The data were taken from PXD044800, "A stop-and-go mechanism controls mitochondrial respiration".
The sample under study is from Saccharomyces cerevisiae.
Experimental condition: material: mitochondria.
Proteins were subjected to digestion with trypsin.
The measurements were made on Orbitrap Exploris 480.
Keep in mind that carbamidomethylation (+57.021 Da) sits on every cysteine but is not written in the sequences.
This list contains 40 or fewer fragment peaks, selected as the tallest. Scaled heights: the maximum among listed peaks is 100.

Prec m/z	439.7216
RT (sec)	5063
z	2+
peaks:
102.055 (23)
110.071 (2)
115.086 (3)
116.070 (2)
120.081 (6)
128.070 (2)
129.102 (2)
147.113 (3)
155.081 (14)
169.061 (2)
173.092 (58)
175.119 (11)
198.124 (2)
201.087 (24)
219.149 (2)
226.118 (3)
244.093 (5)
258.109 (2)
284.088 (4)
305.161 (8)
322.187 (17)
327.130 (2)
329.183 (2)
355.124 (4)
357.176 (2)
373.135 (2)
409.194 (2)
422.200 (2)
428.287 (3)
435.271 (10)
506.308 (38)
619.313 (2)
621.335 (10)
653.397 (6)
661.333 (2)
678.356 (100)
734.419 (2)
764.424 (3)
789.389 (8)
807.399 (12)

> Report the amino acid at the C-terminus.
Arginine (R).

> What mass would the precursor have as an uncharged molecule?
First m/z − 1.00728, then × 2: 877.429 Da.

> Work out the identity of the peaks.
| m/z | ion |
|---|---|
| 102.055 | imm. E |
| 120.081 | imm. F |
| 173.092 | a2 |
| 175.119 | y1 |
| 201.087 | b2 |
| 244.093 | internal-GDA |
| 258.109 | b3 |
| 305.161 | y2-NH3 |
| 322.187 | y2 |
| 355.124 | b4-H2O |
| 357.176 | internal-GDAI |
| 373.135 | b4 |
| 435.271 | y3 |
| 506.308 | y4 |
| 621.335 | y5 |
| 661.333 | y6-NH3 |
| 678.356 | y6 |
| 789.389 | y7-H2O |
| 807.399 | y7 |

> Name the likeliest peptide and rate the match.
1) AEGDAIFR 99%

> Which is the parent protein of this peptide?
MICOS complex subunit MIC10 (MIC10, Q96VH5), residues 80 to 87.

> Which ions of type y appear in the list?
y1, y2, y3, y4, y5, y6 and y7.

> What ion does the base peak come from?
Assignment for m/z 678.356: y6, i.e. the last 6 residues (GDAIFR), charge 1+.

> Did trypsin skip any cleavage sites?
Missed sites: 0.